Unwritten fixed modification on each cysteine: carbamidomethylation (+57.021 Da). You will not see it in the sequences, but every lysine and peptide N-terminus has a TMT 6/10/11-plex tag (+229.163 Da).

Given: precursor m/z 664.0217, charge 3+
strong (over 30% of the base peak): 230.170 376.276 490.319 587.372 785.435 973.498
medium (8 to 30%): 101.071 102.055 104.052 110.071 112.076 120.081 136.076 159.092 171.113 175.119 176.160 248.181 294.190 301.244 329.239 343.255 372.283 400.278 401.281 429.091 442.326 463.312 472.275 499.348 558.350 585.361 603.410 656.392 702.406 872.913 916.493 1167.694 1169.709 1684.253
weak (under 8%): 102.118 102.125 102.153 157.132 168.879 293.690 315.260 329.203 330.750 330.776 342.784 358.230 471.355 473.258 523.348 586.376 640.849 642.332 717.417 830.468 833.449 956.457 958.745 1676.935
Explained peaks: 376.28 = y1; 490.32 = y2; 587.37 = y3; 294.19 = y3++; 702.41 = y4; 833.45 = y5; 358.23 = b1; 472.28 = b2; 585.36 = b3; 656.39 = b4; 785.44 = b5; 916.49 = b6; 973.50 = b7; 956.46 = b7-NH3; 101.07 = imm Q; 102.06 = imm E; 104.05 = imm M; 230.17 = intact tag
Sequences that fit:
1) QNLAEMGLAMDPNK, probability 99%
Precursor error: +0.2 ppm
Bonds covered: 12 of 13
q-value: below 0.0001
Source protein: Nucleolar protein 16 (Nop16, Q1RP77)
Residues: 51-64
Protein's organism: Rattus norvegicus
Measured neutral mass: 1989.043 Da

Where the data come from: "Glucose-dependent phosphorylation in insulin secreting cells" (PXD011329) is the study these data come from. The sample analysed here came from Rattus norvegicus. Protease: trypsin. Data acquired on LTQ Orbitrap Elite.